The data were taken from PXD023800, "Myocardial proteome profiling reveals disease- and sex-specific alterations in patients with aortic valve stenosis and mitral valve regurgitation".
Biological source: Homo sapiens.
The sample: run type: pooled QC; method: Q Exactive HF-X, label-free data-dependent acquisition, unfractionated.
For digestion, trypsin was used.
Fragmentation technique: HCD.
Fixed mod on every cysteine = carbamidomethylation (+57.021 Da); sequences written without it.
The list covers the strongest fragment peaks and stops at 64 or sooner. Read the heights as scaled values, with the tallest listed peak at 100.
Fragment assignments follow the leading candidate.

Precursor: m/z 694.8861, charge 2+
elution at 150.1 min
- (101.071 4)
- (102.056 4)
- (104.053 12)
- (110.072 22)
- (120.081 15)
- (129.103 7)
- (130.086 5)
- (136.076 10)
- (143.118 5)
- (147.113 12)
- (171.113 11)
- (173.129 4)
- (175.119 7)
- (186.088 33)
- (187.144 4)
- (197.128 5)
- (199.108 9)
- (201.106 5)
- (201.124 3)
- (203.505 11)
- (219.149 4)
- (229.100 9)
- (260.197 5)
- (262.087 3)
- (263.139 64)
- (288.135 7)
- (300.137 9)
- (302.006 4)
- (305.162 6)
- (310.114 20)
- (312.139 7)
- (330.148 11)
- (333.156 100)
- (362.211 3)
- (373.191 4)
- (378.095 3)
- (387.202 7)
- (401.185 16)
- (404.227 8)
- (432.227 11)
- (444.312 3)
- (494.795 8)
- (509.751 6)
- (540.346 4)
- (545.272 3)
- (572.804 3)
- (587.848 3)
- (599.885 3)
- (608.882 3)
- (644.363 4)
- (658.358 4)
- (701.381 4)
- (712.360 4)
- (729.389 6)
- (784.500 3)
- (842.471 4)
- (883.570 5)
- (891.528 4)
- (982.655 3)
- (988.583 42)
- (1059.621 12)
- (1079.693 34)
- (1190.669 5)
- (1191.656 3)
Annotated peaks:
y1 +K: 147.113
y2 +I: 260.197
y8: 891.528
y9 +P: 988.583
y9++: 494.795
y10 +A: 1059.621
y11 +M: 1190.669
y12++ +P: 644.363
b2 +TP: 199.108
b3 +M: 330.148
b4 +A: 401.185
y1-H2O: 129.103
y1-NH3: 130.086
b3-H2O: 312.139
a2: 171.113
a4: 373.191
int PMA: 300.137
int PGNYL: 545.272
int PGNYLI: 658.358
imm(M): 104.053
imm(Y): 136.076
Possible sequences:
  TPMAPGNYLIAIK - almost certain
Chemical formula: C64H105N15O17S; Error: +3.1 ppm; Neutral mass: 1387.758 Da; Peptide ends: one end was not made by the enzyme; Residues whose order the peaks leave open: G6-A11